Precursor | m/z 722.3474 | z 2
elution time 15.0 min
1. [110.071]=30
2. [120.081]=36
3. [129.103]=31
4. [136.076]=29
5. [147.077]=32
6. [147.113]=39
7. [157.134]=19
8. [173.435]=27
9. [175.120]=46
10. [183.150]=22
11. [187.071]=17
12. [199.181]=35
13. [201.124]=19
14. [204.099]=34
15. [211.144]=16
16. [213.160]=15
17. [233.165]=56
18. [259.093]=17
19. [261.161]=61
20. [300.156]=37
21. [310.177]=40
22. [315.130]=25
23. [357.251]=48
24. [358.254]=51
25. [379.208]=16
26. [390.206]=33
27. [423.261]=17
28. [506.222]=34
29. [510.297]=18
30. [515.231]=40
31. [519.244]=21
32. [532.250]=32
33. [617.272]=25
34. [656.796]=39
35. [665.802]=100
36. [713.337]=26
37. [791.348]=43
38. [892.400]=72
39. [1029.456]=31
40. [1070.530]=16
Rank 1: LPGFHTC[Carbamidomethyl]VGGGGER (confident)
Elemental formula: C61H94N20O19S; Intensity explained: 45%; Bonds covered: 7 of 13; Order taken from the database: G3-F4, C7-V8, G9-E13
Annotation:
Imm-H: 110.071
Imm-F: 120.081
y1: 175.120
a2: 183.150
internal-GE: 187.071
b2: 211.144
y10-H2O²⁺: 506.222
y10²⁺: 515.231
y6: 532.250
y12²⁺: 617.272
y13-H2O²⁺: 656.796
y13²⁺: 665.802
precursor-H2O²⁺: 713.337
y8: 791.348
y9: 892.400
y10: 1029.456

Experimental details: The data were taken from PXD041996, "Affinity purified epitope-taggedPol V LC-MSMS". Organism(s): Arabidopsis thaliana. Protease used: trypsin. Fragmentation was carried out by HCD, with Q Exactive as the instrument.